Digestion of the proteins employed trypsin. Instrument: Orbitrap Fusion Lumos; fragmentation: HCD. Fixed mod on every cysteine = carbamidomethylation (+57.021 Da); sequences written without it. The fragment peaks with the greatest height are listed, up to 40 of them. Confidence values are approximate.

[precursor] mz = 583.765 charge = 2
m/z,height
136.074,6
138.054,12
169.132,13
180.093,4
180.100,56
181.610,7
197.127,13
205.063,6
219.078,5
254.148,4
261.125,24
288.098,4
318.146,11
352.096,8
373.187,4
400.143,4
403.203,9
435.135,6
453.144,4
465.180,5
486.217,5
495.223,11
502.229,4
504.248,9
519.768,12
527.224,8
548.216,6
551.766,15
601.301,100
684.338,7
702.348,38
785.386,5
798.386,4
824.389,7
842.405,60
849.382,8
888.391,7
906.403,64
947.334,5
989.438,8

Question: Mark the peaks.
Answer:
- 197.127: b2-CH4SO
- 205.063: internal M[+15.9949]G
- 254.148: b3-CH4SO
- 261.125: b2
- 318.146: b3
- 352.096: internal M[+15.9949]GM[+15.9949]
- 403.203: y4
- 453.144: internal M[+15.9949]GM[+15.9949]T
- 465.180: b4
- 495.223: y10-CH4SO(2+)
- 502.229: b5-CH4SO
- 504.248: y5
- 527.224: y10(2+)
- 548.216: b5-H2O
- 551.766: p-CH4SO(2+)
- 601.301: y6
- 684.338: y7-H2O
- 702.348: y7
- 785.386: y8-CH4SO
- 842.405: y9-CH4SO
- 849.382: y8
- 888.391: y9-H2O
- 906.403: y9
- 989.438: y10-CH4SO

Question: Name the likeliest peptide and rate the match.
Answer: LM[+15.9949]GM[+15.9949]TPTGNGR (prob. 99%)

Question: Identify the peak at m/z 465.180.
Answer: m/z 465.180 = b4; the first 4 residues (LMGM), charge 1+.

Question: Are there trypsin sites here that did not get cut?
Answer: The peptide contains none.

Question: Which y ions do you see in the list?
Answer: y4, y5, y6, y7, y8, y9 and y10.

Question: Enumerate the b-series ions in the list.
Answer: b2, b3 and b4.